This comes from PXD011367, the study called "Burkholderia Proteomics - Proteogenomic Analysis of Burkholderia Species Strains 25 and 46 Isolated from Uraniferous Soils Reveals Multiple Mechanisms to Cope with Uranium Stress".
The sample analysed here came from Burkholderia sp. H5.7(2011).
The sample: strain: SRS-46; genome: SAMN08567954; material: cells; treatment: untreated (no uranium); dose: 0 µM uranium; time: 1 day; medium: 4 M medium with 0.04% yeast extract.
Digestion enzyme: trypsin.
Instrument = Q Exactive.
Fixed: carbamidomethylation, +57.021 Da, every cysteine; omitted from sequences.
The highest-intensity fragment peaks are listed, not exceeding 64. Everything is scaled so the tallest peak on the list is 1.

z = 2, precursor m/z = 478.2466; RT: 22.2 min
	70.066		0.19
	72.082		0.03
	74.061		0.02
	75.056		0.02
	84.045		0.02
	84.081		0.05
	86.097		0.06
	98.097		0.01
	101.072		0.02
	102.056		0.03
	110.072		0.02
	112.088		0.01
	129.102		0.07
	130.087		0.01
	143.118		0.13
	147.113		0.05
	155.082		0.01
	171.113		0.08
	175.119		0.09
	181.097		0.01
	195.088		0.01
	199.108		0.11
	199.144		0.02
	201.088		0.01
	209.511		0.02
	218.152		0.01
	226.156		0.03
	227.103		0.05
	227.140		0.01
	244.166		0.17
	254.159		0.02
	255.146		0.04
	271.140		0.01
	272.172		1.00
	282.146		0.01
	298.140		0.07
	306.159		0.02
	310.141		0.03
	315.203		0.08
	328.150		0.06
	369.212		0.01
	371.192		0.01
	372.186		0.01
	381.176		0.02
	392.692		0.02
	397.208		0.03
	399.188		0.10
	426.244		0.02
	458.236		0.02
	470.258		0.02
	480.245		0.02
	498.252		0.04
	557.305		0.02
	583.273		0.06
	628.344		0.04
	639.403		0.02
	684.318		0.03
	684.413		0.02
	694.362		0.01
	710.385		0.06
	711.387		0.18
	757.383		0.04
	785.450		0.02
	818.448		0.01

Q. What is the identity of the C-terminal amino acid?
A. R, arginine.

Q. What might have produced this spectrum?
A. TPEAVADPR
Confidence: 99%

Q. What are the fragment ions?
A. 70.066 -> imm. P, 72.082 -> imm. V, 74.061 -> a1, 84.045 -> imm. E-H2O, 102.056 -> imm. E, 112.088 -> imm. R-NH3, 171.113 -> a2, 175.119 -> y1, 181.097 -> b2-H2O, 199.108 -> b2, 201.088 -> internal-EA, 227.103 -> internal-PE, 254.159 -> y2-H2O, 255.146 -> y2-NH3, 272.172 -> y2, 298.140 -> internal-PEA, 306.159 -> y6-NH3++, 310.141 -> b3-H2O, 328.150 -> b3, 371.192 -> a4, 381.176 -> b4-H2O, 397.208 -> internal-PEAV, 399.188 -> b4, 458.236 -> y4, 470.258 -> a5, 480.245 -> b5-H2O, 498.252 -> b5, 557.305 -> y5, 583.273 -> internal-PEAVAD, 628.344 -> y6, 684.318 -> b7, 757.383 -> y7

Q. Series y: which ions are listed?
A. y1, y2, y4, y5, y6 and y7.